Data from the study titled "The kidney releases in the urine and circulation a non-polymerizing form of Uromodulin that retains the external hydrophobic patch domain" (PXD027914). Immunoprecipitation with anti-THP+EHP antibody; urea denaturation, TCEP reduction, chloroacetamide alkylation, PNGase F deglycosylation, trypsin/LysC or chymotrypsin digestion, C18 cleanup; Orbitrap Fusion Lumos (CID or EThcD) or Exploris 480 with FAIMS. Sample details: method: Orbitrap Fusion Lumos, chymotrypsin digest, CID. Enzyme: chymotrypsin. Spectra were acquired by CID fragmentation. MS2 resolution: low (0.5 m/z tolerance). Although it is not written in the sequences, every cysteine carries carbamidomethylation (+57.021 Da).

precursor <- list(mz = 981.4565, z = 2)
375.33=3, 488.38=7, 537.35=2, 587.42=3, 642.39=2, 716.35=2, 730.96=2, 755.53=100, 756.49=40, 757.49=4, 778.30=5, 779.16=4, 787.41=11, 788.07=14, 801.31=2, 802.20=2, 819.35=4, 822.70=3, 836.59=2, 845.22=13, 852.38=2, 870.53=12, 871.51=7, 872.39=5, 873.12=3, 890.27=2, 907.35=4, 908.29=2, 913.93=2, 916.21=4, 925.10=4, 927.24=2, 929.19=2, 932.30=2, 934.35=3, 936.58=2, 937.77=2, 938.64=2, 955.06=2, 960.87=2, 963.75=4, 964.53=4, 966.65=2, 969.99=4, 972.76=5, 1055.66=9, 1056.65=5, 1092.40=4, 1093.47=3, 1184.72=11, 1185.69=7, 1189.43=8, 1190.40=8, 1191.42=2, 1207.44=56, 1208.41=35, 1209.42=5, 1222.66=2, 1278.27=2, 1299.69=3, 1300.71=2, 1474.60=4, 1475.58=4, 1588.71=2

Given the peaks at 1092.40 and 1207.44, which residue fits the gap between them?
Peak-to-peak difference 115.04; matches aspartate (D), residue mass 115.03.

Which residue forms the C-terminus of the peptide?
It is leucine or isoleucine (L/I).

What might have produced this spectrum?
SWDNCDEGKDPAVIRSL
Confidence in the match: 0.99

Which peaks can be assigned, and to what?
- 375.33: y3+
- 488.38: y4+
- 587.42: y5+
- 755.53: y7+
- 870.53: y8+
- 1055.66: y10+
- 1184.72: y11+
- 1299.69: y12+
- 787.41: y14++
- 845.22: y15++
- 778.30: b6+
- 907.35: b7+
- 1092.40: b9+
- 1207.44: b10+
- 1474.60: b13+
- 890.27: b7-NH3+
- 1189.43: b10-H2O+
- 756.49: y7+ isotope
- 871.51: y8+ isotope
- 908.29: b7+ isotope
- 1056.65: y10+ isotope
- 1093.47: b9+ isotope
- 1185.69: y11+ isotope
- 1208.41: b10+ isotope
- 1300.71: y12+ isotope
- 1475.58: b13+ isotope

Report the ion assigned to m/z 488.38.
The peak at m/z 488.38 comes from y4+, that is, the last 4 residues (IRSL), charge 1+.

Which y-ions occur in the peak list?
y3, y4, y5, y7, y8, y10, y11, y12, y14 and y15.

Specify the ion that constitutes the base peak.
The peak at m/z 755.53 comes from y7+, that is, the last 7 residues (PAVIRSL), charge 1+.